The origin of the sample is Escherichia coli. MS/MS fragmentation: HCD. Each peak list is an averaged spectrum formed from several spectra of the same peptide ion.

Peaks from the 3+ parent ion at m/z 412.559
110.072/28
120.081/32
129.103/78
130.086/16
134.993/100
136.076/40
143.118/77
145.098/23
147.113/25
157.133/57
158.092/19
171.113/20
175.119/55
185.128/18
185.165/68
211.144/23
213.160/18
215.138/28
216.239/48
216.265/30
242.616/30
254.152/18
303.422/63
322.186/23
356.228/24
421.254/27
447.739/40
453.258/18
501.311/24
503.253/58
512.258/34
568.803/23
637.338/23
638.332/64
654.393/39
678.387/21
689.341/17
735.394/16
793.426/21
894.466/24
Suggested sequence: VIETDEKVFR
Probability: 99%
Close rivals: n/a
Mods: none
Theoretical neutral mass: 1234.6558 Da
Intensity explained: 33%
Organism: Escherichia coli
Fragment matches: 175.119: y1, 322.186: y2, 421.254: y3, 678.387: y5, 793.426: y6, 894.466: y7, 447.739: y7++, 512.258: y8++, 568.803: y9++, 213.160: b2, 158.092: y1-NH3, 503.253: y8-H2O++, 185.165: a2, 120.081: imm F